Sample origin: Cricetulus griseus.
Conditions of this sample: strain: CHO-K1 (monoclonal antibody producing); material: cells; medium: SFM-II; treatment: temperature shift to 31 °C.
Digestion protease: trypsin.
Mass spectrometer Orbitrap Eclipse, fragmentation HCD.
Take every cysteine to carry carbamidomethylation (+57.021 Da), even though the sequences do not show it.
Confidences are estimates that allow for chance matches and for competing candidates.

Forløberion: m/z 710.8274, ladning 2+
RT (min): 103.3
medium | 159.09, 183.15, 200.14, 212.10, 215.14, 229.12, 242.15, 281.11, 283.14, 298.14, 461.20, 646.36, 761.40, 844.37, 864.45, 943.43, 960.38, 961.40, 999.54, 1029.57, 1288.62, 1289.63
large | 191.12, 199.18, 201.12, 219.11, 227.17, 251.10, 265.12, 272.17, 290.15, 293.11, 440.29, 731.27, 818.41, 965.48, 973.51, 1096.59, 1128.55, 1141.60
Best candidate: EYYFGDFNLPR
Estimated confidence: near certain
Not ruled out: n/a
Mods: none
Molecular formula: C68H89N15O19
Precursor mass error: -4.0 ppm
Intensity explained: 24%
Backbone bonds with an ion: 6 of 10
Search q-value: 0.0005
Neutral mass: 1419.640 Da
Cleavage: one end was not made by the enzyme
Order not fixed by the main ion series: E1-Y2, F7-L9, P10-R11
Peak identities:
| m/z | ion |
|---|---|
| 265.12 | a2 |
| 272.17 | y2 |
| 293.11 | b2 |
| 646.36 | y5 |
| 761.40 | y6 |
| 818.41 | y7 |
| 965.48 | y8 |
| 1128.55 | y9 |